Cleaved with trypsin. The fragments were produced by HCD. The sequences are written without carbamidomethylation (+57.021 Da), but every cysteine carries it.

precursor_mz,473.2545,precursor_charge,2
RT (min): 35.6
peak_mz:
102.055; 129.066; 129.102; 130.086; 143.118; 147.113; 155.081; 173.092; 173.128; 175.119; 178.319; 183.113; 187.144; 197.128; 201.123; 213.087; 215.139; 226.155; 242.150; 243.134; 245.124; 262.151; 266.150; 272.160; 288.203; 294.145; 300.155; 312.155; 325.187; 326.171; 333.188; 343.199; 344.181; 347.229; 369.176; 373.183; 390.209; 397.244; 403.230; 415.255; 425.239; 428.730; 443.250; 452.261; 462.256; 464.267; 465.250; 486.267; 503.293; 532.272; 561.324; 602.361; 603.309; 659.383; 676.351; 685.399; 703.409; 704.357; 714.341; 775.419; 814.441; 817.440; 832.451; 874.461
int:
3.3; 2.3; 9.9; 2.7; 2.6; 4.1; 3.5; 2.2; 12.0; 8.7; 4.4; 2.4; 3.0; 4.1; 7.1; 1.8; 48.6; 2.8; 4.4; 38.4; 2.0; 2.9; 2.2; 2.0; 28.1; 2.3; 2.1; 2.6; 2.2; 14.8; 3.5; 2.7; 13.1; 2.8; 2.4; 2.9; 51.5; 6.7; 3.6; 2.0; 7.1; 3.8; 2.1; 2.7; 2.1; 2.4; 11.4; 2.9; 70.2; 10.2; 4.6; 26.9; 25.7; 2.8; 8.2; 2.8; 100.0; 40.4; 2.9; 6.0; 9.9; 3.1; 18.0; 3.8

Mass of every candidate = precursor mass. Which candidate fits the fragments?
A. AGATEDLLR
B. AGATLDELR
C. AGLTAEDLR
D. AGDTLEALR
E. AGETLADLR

C: AGLTAEDLR.

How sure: almost certain
Peaks accounted for:
m/z 704.357: y6
m/z 288.203: y2
m/z 603.309: y5
m/z 532.272: y4
m/z 175.119: y1
m/z 242.150: b3
m/z 428.730: y8-H2O²⁺
m/z 874.461: y8
m/z 403.230: y3
m/z 102.055: E immonium
m/z 817.440: y7
m/z 343.199: b4
m/z 129.066: b2
m/z 325.187: b4-H2O
m/z 272.160: int(GLT)
Another precursor seems to contribute: LETVLGASR (2+, m/z 473.27): b2 243.134, y2 262.151, y3 333.188, b3 344.181, y4 390.209, b4 443.250, y5 503.293, y6 602.361, y7 703.409, y8 832.451